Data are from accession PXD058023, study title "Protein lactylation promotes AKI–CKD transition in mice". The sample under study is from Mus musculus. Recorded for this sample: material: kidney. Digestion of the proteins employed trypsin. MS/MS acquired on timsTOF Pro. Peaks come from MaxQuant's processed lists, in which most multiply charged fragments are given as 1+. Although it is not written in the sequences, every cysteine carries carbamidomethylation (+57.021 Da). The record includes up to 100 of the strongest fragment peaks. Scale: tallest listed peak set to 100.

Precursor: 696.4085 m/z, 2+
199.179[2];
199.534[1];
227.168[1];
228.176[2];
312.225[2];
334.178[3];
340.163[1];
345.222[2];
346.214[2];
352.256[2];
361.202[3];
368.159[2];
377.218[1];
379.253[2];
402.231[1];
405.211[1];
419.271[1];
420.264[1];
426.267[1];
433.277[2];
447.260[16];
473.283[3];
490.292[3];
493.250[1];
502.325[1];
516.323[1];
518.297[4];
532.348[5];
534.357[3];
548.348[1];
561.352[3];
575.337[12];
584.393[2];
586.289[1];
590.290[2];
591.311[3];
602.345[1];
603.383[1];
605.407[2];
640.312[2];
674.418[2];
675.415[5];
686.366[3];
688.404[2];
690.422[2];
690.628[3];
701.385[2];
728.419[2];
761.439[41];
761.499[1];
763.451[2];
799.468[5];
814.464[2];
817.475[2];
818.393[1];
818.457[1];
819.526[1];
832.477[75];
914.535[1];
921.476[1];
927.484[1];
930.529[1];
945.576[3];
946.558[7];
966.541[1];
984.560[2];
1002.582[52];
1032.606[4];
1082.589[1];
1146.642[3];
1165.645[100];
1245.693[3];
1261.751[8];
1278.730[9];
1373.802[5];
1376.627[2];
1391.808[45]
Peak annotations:
| m/z | ion |
|---|---|
| 361.202 | y3 |
| 575.337 | y4 |
| 674.418 | y5 |
| 761.439 | y6 |
| 832.477 | y7 |
| 473.283 | y8++ |
| 1002.582 | y9 |
| 1165.645 | y10 |
| 1278.730 | y11 |
| 447.260 | b4 |
| 817.475 | b8 |
| 1146.642 | b10 |
| 1245.693 | b11 |
| 814.464 | y7-H2O |
| 984.560 | y9-H2O |
| 799.468 | b8-H2O |
| 199.179 | a2 |
| 1391.808 | precursor |
| 334.178 | internal-LYG |
| 405.211 | internal-YGLA |
Assignment: LLYGLASVK[hydroxyisobutyryl]DVK 0.90
Chemical formula: C65H110N14O19; Matched intensity: 75%; Source protein: Glutamyl aminopeptidase (Enpep, P16406); Organism: Mus musculus; Observed mass: 1390.802 Da; Order not shown by the fragments: none